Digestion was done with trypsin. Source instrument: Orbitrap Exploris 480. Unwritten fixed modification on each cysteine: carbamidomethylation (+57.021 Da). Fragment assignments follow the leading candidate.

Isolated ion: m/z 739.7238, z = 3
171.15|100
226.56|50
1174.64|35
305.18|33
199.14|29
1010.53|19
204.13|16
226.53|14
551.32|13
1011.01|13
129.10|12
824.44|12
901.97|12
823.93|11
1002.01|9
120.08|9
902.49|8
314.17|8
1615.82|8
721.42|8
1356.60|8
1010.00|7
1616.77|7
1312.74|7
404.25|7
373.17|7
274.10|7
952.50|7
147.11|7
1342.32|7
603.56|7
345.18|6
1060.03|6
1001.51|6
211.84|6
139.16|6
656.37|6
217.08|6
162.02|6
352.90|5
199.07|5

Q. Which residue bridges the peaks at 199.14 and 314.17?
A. Delta = 115.03; match: aspartate (D) (residue mass 115.03).

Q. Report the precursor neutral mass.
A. Result 2216.150 Da; calc: (m/z − 1.00728) × 3.

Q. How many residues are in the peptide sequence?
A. 21 residues in total.

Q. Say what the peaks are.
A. 147.11: y(1), 204.13: y(2), 305.18: y(3), 404.25: y(4), 551.32: y(5), 721.42: y(7), 1174.64: y(11), 656.37: y(12)^2+, 823.93: y(15)^2+, 901.97: y(17)^2+, 952.50: y(18)^2+, 1010.00: y(19)^2+, 199.14: b(2), 314.17: b(3), 129.10: y(1)-18, 1001.51: y(19)-17^2+, 171.15: a(2), 199.07: int(DT-18), 217.08: int(DT), 274.10: int(DTG), 373.17: int(VDTG), 120.08: imm. F, 1002.01: y(19)-17^2+ 13C

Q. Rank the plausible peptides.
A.
1. VVDTGVSFTHPDLQGIFVTGK (confidence 99%)

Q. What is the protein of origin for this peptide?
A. S8 family serine peptidase (NA23_05775, A0AAI8CLQ9), residues 152 to 172.

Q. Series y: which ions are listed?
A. y1, y2, y3, y4, y5, y7, y11, y12, y15, y17, y18 and y19.

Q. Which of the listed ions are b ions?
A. b2 and b3.

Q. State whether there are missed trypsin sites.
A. None present.